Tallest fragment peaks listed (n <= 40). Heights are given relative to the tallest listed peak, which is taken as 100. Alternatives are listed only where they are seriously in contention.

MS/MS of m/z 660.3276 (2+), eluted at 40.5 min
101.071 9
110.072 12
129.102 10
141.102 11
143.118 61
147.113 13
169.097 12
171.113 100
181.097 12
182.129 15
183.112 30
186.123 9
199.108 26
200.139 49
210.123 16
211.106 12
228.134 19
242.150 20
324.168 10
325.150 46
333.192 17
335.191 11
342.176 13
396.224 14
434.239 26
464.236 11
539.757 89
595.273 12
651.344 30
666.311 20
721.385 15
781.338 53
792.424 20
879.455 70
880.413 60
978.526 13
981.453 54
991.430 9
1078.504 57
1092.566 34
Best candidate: GIAPTVDAMESTK (confident)
Explained intensity: 60%
Bond coverage: 10 of 12
Residues the ladder does not order: G1-I2, S11-T12
Identified fragments: 129.102 y1-H2O, 141.102 int. AP-CO, 143.118 a2, 147.113 y1, 169.097 int. AP, 171.113 b2, 181.097 int. PT-H2O, 199.108 int. PT, 242.150 b3, 325.150 y6-NH3^2, 335.191 y3, 464.236 y4, 539.757 y10^2, 595.273 y5, 666.311 y6, 781.338 y7, 880.413 y8, 981.453 y9, 1078.504 y10
Looks chimeric with: QVNVSASTVTWK, charge 2, m/z 660.35; its peaks: 228.134 b2, 333.192 y2, 342.176 b3, 434.239 y3, 721.385 y6, 792.424 y7, 879.455 y8, 978.526 y9, 1092.566 y10

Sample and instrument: Taxon: Maribacter sp. MAR_2009_72. The study asks how particle-associated Maribacter strains degrade laminarin without a canonical polysaccharide utilization locus. Maribacter sp. MAR_2009_72 was grown on limiting casamino acids alone or with added laminarin, glucose or galactose, in triplicate cultures, and whole-cell proteomes were compared. Sample details: strain: MAR_2009_72 (DSM 29384); material: cells; medium: HaHa_100V with 0.3 g/L casamino acids; treatment: galactose; dose: 2 g/L; time: harvest at OD600 0.25. Digestion enzyme: trypsin. Instrument: Q Exactive HF (fragmentation by HCD).